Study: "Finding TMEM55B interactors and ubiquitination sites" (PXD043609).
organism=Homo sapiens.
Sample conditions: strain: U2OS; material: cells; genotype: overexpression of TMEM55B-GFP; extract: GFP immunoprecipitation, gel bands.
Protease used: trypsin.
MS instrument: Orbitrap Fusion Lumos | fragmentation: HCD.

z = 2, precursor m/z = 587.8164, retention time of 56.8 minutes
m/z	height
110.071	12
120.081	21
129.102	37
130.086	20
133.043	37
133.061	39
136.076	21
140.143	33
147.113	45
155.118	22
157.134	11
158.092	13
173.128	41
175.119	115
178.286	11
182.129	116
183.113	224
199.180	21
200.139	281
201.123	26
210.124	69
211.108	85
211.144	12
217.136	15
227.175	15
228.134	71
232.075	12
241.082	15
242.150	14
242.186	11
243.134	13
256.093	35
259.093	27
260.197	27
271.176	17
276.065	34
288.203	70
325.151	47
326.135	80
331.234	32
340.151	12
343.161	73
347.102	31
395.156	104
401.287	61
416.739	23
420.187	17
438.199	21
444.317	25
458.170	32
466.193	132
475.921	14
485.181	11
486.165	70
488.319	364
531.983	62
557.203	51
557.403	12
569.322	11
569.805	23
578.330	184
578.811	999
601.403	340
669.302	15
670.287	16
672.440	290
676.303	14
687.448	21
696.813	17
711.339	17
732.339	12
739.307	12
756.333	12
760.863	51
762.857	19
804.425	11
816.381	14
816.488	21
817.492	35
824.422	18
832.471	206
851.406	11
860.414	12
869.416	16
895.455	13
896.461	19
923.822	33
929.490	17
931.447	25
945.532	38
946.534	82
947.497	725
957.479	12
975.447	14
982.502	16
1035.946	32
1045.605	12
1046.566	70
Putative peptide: QVDC(+57.02)ALSLIR [0.99]
PTMs: carbamidomethylation on C4; Chemical formula: C49H87N15O16S; Theoretical neutral mass: 1173.6176 Da; Error: +0.6 ppm; Matched intensity: 72%; Backbone bonds with an ion: 9 of 9; Species: Homo sapiens; Neutral mass: 1173.618 Da
Matched peaks:
imm. C(cam) 133.043
y1-NH3 158.092
LS-CO internal 173.128
y1 175.119
LS-H2O internal 183.113
LI-CO internal 199.180
a2 200.139
LS internal 201.123
b2-H2O 210.124
b2-NH3 211.108
LI internal 227.175
b2 228.134
C(+57.02)A internal 232.075
y2-NH3 271.176
DC(+57.02) internal 276.065
y2 288.203
b3-H2O 325.151
b3-NH3 326.135
b3 343.161
DC(+57.02)A internal 347.102
y3 401.287
y7 2+ 416.739
b4-H2O 485.181
b4-NH3 486.165
y4 488.319
b5-NH3 557.203
p-H2O 2+ 578.811
y5 601.403
b6-H2O 669.302
b6-NH3 670.287
y6 672.440
b7-H2O 756.333
y7 832.471
b8-H2O 869.416
y8-H2O 929.490
y8 947.497
b9-H2O 982.502
y9 1046.566